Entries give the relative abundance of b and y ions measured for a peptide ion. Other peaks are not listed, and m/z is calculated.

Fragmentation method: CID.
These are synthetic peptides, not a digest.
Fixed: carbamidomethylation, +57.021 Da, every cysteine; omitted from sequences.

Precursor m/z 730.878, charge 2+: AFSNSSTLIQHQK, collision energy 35
219.113|5 b2
275.171|11 y2
306.145|8 b3
383.732|3 y6++
412.230|21 y3
420.188|6 b4
434.256|3 y7++
477.772|8 y8++
507.220|8 b5
521.288|14 y9++
540.289|49 y4
578.309|33 y10++
594.252|10 b6
621.826|100 y11++
653.373|57 y5
657.826|10 b12++
695.299|27 b7
766.457|27 y6
808.384|16 b8
867.505|43 y7
921.468|21 b9
954.537|65 y8
1041.569|38 y9
1049.526|8 b10
1155.612|8 y10
1186.585|22 b11
1242.644|13 y11
1314.644|13 b12

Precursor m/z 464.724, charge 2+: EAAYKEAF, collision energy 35
166.086|81 y1
201.087|4 b2
237.123|13 y2
272.124|3 b3
329.166|4 y5++
364.684|28 y6++
366.166|9 y3
382.185|7 b7++
400.203|3 y7++
494.261|100 y4
563.282|3 b5
657.324|22 y5
728.361|12 y6
763.362|7 b7

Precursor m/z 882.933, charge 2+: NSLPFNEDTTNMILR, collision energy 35
288.203|2 y2
315.166|5 b3
401.287|3 y3
532.328|2 y4
603.793|2 y10++
646.370|3 y5
725.853|100 y12++
747.418|3 y6
782.395|22 y13++
802.373|2 b7
848.466|6 y7
963.493|8 y8
1092.535|5 y9
1206.578|5 y10
1353.647|2 y11
1450.699|32 y12

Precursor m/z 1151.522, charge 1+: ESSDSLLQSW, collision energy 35
419.141|3 b4
420.188|9 y3
506.173|2 b5
533.272|20 y4
619.257|16 b6
646.356|7 y5
732.341|60 b7
733.388|11 y6
848.415|3 y7
860.400|100 b8
935.447|10 y8
947.432|79 b9